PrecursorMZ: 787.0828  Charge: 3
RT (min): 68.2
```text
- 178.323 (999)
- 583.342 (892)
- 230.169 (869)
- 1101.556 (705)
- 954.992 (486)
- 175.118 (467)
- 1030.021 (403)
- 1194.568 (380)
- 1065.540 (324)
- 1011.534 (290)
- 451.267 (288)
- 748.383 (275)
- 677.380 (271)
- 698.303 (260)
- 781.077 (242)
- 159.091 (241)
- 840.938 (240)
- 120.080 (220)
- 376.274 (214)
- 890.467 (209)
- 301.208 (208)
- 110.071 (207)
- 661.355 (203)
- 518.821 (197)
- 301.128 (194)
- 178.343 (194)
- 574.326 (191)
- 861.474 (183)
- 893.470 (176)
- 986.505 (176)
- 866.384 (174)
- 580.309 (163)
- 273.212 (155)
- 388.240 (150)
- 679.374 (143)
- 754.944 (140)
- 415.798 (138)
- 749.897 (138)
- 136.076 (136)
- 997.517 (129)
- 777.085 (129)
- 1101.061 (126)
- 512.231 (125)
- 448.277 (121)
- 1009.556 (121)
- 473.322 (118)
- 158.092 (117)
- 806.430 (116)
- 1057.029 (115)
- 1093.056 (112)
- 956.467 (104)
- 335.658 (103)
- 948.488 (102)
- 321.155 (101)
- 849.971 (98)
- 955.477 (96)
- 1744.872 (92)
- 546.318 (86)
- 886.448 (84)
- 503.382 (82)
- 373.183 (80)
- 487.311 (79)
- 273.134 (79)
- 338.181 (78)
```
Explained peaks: y7++ = 583.34; whole tag = 230.17; b13++ = 954.99; y1 = 175.12; y15++ = 1030.02; b9 = 1194.57; b14++ = 1011.53; y3 = 451.27; b5 = 748.38; precursor-H2O+++ = 781.08; immonium W = 159.09; b11++ = 840.94; b12++ = 890.47; b1 = 301.21; b4 = 661.36; y6++ = 518.82; b6 = 861.47; y13++ = 893.47; y14++ = 986.51; y4 = 580.31; a1 = 273.21; b2 = 388.24; y5 = 679.37; y10++ = 749.90; immonium Y = 136.08; y1-NH3 = 158.09; y11++ = 806.43; b15++ = 1093.06; b7 = 948.49; y2-NH3 = 321.16; a3 = 546.32; int(EK(tmt)) = 487.31; y2 = 338.18
Rank 1: (tmt)-ASWSSLSMDEK(tmt)VELYR
Confidence: almost certain, 99%
Lower-ranked matches: n/a
Molecular formula: C99[13C]8H169N23[15N]2O32S; Calculated mass: 2358.2295 Da; Precursor error: -1.3 ppm; Share of listed intensity explained: 57%; Backbone bonds with an ion: 14 of 15; Organism: Homo sapiens; Precursor neutral mass: 2358.227 Da

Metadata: The sample originates from Homo sapiens. The sample: material: cultured cells. The protease used was trypsin. Spectra were acquired by HCD fragmentation; the instrument was Orbitrap Fusion Lumos.